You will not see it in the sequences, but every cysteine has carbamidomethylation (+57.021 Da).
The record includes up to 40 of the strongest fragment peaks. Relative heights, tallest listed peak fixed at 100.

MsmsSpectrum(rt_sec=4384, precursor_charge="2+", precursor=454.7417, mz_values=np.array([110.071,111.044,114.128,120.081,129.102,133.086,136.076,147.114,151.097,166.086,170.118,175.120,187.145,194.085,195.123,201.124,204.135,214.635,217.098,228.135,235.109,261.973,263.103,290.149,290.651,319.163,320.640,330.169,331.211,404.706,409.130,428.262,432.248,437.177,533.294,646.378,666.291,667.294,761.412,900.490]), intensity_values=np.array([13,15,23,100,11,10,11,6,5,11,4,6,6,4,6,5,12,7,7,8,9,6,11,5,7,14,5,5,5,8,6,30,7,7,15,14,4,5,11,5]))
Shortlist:
  FDITIDGK 99%
Monoisotopic mass: 907.4651 Da
Matched intensity: 48%
Backbone bonds with an ion: 7 of 7
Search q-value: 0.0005
Taxon: Danio rerio
Precursor neutral mass: 907.469 Da
Cleavage: one end was not made by the enzyme
Order taken from the database: none
Peak labels:
* 120.081 = Imm-F
* 129.102 = y1-H2O
* 147.114 = y1
* 204.135 = y2
* 235.109 = a2
* 263.103 = b2
* 319.163 = y3
* 330.169 = internal-DIT
* 432.248 = y4
* 533.294 = y5
* 646.378 = y6
* 761.412 = y7

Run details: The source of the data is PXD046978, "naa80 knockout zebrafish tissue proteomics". Source species: Danio rerio. enzyme=trypsin. Data were collected with HCD fragmentation on Orbitrap Exploris 480.